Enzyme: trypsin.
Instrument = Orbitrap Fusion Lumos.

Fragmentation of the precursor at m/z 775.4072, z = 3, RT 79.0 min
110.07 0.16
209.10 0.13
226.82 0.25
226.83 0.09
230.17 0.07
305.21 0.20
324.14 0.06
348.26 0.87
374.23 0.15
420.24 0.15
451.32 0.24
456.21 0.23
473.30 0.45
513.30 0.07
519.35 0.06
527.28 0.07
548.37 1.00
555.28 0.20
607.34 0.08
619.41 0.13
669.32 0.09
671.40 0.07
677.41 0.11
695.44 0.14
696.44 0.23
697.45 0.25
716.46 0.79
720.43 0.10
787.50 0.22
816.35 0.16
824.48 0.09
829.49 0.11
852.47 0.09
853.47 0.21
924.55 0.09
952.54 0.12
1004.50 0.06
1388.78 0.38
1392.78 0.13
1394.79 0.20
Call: (+304.21)-C(+47.98)VNM(+15.99)VADLWHAPAPK(+304.21) (confidence 90%)
Mods: a TMTpro tag on the N-terminus, trioxidation on C1, oxidation on M4 and a TMTpro tag on K15
Precursor mass error: +2.0 ppm
Intensity explained: 45%
Backbone bonds with an ion: 10 of 14
Assigned peaks:
y_1	451.32
y_2	548.37
y_3	619.41
y_4	716.46
y_5	787.50
y_6	924.55
b_1	456.21
b_2	555.28
b_3	669.32
b_4	816.35
a_2	527.28
internal HA	209.10
internal WH	324.14
imm. H	110.07
cleaved tag	305.21